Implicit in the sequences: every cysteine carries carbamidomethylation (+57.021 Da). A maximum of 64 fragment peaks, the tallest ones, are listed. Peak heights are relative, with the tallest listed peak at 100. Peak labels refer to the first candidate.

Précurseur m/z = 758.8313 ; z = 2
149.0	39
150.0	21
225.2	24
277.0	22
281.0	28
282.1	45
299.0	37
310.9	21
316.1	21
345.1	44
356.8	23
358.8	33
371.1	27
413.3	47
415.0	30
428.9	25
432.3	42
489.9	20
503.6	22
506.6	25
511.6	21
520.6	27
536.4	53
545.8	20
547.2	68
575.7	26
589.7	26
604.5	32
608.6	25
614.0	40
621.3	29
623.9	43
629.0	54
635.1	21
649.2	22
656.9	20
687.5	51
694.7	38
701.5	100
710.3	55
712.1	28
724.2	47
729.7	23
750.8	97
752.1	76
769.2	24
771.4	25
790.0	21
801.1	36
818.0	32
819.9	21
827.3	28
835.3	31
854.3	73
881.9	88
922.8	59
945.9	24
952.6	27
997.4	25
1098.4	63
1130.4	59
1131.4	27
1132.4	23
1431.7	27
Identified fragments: y3 +PTK 345.1, y4 +S 432.3, y5 +D 547.2, y6 +Y 710.3, y8 +GS 854.3, y10 +FE 1130.4, b3 +SNN 316.1, y12-H2O++ 649.2, b3-NH3 299.0, y10 iso1 1131.4
Peptide call: SNNAFEGSYDSPTK
ID confidence: almost certain, 99%
Mods: none
Theoretical neutral mass: 1515.6478 Da
Error: +0.2 ppm
Source protein: Transposase (Tery_3743, Q10Y78)

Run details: The sample comes from Trichodesmium erythraeum IMS101. Experimental condition: strain: IMS101. Proteolysis was carried out with trypsin. What were the spectra measured on? Orbitrap Fusion. Expect fragment mass errors of up to 0.5 m/z.